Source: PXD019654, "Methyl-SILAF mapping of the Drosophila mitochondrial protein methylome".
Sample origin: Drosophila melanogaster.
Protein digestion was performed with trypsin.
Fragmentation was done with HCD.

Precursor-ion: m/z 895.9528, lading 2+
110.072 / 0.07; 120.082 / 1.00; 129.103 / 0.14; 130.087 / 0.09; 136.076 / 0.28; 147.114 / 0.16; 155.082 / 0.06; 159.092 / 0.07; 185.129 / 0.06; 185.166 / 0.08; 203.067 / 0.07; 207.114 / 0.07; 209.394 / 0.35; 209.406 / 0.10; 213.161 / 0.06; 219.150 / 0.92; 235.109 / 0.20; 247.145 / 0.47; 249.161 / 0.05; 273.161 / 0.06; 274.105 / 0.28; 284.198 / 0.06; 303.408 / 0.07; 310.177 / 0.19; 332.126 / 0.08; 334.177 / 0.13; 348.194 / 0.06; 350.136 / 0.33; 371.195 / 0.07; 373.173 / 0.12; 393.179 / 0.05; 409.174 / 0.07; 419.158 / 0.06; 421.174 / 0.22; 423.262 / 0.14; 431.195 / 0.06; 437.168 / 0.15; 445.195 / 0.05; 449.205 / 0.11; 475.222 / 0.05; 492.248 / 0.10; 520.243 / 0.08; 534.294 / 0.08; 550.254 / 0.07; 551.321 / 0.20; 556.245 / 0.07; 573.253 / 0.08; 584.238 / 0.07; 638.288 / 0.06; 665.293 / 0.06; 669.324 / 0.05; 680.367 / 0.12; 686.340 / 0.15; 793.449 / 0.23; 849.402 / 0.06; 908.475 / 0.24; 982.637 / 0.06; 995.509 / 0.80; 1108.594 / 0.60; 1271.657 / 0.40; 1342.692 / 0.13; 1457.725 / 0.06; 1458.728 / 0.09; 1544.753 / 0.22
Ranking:
1. VFSDAYLSDLEQLYK (0.99)
Modified residues: none
Precursor mass error: +7.6 ppm
Order taken from the database: V1-F2
Identified fragments:
120.082	immonium F
219.150	a(2)
995.509	y(8)
1108.594	y(9)
247.145	b(2)
1271.657	y(10)
350.136	int(FSD)
136.076	immonium Y
274.105	int(SDA)
908.475	y(7)
793.449	y(6)
421.174	int(FSDA)
1544.753	y(13)
235.109	int(FS)
551.321	y(4)
310.177	y(2)
147.114	y(1)
437.168	int(SDAY)
423.262	y(3)
129.103	y(1)-H2O
1342.692	y(11)
334.177	b(3)
680.367	y(5)
449.205	b(4)
492.248	a(5)
130.087	y(1)-NH3
1458.728	y(12) isotope
534.294	y(4)-NH3
520.243	b(5)
332.126	int(FSD-H2O)
207.114	int(FS-CO)
203.067	int(SD)
371.195	int(LEQ)
1457.725	y(12)
665.293	b(6)-H2O
431.195	b(4)-H2O
348.194	int(AYL)
445.195	int(SDLE)